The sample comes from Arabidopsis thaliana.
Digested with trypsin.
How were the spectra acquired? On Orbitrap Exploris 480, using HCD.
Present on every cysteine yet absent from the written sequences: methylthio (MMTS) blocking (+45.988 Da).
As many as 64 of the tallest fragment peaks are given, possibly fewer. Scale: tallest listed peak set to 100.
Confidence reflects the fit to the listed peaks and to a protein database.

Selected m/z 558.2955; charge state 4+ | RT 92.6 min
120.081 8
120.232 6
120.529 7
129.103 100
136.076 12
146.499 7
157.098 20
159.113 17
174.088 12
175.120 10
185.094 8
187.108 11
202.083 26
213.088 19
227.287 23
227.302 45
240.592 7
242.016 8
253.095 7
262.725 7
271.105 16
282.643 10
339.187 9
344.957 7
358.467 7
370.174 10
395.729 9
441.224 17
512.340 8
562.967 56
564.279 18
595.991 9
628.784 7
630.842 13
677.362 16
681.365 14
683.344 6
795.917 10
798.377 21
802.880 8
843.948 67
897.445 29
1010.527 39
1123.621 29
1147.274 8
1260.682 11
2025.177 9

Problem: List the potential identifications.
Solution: GVNSSVPDITHIIVDEIHER [0.90]

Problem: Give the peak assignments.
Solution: a2 (129.103); b2 (157.098); int SV-CO (159.113); int NS-CO (174.088); y1 (175.120); int PD-CO (185.094); int SV (187.108); int NS (202.083); int PD (213.088); y3 (441.224); y14+++ (562.967); int PDITH (564.279); y15+++ (595.991); y10++ (630.842); int PDITHI (677.362); y11++ (681.365); y5 (683.344); y6 (798.377); y14++ (843.948); y7 (897.445); y8 (1010.527); y9 (1123.621); y10 (1260.682)